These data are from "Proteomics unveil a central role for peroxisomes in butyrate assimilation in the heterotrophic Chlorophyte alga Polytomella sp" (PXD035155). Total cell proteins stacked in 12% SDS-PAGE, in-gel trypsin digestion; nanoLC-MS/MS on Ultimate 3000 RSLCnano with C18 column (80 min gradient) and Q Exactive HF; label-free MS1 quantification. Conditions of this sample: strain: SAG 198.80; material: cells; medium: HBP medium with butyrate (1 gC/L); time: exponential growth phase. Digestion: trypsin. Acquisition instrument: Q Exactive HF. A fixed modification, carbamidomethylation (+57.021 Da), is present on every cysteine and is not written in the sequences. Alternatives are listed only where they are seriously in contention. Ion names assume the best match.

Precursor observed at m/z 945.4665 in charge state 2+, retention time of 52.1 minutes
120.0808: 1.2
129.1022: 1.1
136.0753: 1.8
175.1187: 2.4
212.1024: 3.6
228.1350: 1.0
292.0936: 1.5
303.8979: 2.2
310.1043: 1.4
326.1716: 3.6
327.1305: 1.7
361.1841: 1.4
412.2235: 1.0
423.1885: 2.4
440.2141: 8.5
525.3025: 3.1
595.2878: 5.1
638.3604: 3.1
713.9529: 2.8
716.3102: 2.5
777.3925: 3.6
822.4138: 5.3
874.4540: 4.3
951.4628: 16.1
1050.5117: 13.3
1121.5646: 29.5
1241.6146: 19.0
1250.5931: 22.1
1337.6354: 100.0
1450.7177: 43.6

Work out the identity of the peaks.
m/z 136.08: imm. Y
m/z 175.12: y1
m/z 212.10: b2
m/z 228.14: int. QV
m/z 310.10: b3-NH3
m/z 326.17: int. PDL
m/z 327.13: b3
m/z 361.18: y3
m/z 423.19: b4-NH3
m/z 440.21: b4
m/z 595.29: y5
m/z 822.41: y7
m/z 951.46: y8
m/z 1050.51: y9
m/z 1121.56: y10
m/z 1250.59: y11
m/z 1337.64: y12
m/z 1450.72: y13

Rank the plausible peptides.
  NPDLISEAVEQVAYADR | very strong

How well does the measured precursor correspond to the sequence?
The mass error is +0.9 ppm, as the calculated m/z is 945.4656.

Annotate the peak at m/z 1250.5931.
mz=1250.5931; ion=y11; description=the last 11 residues (EAVEQVAYADR), charge 1+

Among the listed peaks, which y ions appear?
y1, y3, y5, y7, y8, y9, y10, y11, y12 and y13.